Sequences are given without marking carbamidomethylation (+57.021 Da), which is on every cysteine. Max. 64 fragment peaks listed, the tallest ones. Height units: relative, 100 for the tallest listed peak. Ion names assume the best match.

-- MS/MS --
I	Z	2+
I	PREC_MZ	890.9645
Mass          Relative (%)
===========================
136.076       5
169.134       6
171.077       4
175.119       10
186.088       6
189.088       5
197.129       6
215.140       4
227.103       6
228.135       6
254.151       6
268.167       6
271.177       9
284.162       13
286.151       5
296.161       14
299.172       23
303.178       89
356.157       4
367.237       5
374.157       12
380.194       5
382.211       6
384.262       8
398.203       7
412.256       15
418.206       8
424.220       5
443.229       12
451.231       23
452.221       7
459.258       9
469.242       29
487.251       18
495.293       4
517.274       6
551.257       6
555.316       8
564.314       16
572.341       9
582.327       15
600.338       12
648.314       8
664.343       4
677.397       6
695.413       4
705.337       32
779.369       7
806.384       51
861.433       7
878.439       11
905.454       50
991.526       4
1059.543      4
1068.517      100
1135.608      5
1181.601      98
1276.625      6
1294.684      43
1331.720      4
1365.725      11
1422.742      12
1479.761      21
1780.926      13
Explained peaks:
mz,ion
136.076,imm. Y
171.077,b2-18
175.119,y1
186.088,internal-GGA
189.088,b2
197.129,internal-TL-18
215.140,internal-TL
228.135,internal-LGG
284.162,b3-18
286.151,y2-17
299.172,internal-LGGA
303.178,y2
398.203,b5-18
418.206,y3
459.258,a6
469.242,b6-18
487.251,b6
517.274,y4
572.341,a7
582.327,b7-18
600.338,b7
648.314,y5
695.413,b8-18
705.337,y6
806.384,y7
905.454,y8
1068.517,y9
1181.601,y10
1294.684,y11
1365.725,y12
1422.742,y13
1479.761,y14
1780.926,p
Sequence: STLGGAILYVTGMVDQR - 99%
Modifications: none
Calculated monoisotopic mass: 1779.9189 Da
Precursor error: -2.5 ppm
Explained intensity: 75%
Bonds covered: 15 of 16
Species: Sordaria macrospora

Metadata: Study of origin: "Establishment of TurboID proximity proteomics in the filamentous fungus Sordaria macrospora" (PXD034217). Organism: Sordaria macrospora. Sample conditions: material: mycelium; medium: Sordaria Westergaard's medium with 50 nM biotin and 40 mg/L arginine; time: 4 days growth; treatment: biotin boost 10 µM, 30 min; extract: biotin affinity purification (Strep-Tactin). Cleaved with trypsin. Data acquired on Q Exactive HF. Peaks come from MaxQuant's processed lists, in which most multiply charged fragments are given as 1+.